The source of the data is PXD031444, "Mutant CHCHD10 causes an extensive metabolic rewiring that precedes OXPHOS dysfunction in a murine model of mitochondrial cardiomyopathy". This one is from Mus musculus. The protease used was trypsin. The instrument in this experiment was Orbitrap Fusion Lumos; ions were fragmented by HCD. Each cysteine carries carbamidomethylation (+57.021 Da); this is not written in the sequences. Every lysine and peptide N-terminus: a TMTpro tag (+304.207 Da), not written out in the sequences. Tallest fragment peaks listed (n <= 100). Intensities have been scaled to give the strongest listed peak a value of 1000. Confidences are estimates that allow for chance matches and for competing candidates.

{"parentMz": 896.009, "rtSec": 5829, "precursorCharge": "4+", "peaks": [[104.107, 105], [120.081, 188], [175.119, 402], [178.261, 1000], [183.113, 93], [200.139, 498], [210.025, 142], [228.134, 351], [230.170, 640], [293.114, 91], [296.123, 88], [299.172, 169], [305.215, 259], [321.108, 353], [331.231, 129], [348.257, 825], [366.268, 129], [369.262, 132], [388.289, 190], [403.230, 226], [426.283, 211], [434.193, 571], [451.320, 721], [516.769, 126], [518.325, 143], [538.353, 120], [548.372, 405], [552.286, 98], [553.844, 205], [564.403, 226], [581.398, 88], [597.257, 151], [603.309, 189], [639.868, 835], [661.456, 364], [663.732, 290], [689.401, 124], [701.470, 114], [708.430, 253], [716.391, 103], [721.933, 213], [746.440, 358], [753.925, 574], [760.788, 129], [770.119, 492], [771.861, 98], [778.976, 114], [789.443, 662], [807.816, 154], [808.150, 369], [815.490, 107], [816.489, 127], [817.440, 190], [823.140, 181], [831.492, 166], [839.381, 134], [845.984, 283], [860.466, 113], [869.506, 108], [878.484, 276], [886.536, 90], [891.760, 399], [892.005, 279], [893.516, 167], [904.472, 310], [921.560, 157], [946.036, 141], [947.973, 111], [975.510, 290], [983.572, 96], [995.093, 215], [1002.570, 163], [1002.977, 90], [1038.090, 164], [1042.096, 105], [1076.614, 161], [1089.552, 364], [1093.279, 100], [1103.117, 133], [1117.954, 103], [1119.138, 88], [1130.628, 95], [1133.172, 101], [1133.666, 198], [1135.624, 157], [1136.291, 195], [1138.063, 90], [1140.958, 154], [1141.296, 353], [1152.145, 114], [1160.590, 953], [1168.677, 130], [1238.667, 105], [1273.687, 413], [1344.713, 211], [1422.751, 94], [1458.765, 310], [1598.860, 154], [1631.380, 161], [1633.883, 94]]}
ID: KGGPSAGDVEAIKNAIANASTLAEVER
Confidence in the match: near certain, 99%
Alternative assignments: none
Theoretical neutral mass: 3580.0042 Da
Explained intensity: 46%
Cleavages seen: 22 of 26
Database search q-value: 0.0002
Protein: U2 small nuclear ribonucleoprotein A' (Snrpa1, P57784)
Peaks accounted for: [(1160.590, "y11"), (639.868, "b8 2+"), (789.443, "b11 2+"), (753.925, "b10 2+"), (770.119, "b15 3+"), (1273.687, "y12"), (175.119, "y1"), (891.760, "p-NH3 4+"), (808.150, "b16 3+ iso1"), (1089.552, "y10"), (746.440, "b14 3+"), (1458.765, "y14"), (904.472, "y8"), (975.510, "y9"), (845.984, "b12 2+"), (892.005, "p-NH3 4+ iso1"), (305.215, "intact tag"), (708.430, "b13 3+"), (403.230, "y3"), (426.283, "b3 2+"), (1344.713, "y13"), (553.844, "b6 2+"), (1136.291, "b26 3+"), (817.440, "y7"), (603.309, "y5"), (299.172, "int. NAI"), (831.492, "b17 3+"), (1038.090, "y17 2+"), (1002.570, "y16 2+"), (807.816, "b16 3+"), (518.325, "b5 2+"), (946.036, "y15 2+"), (369.262, "b1 2+"), (689.401, "b9 2+"), (1152.145, "y19 2+"), (869.506, "b18 3+"), (716.391, "y6"), (1093.279, "b25 3+"), (1422.751, "y26 2+")]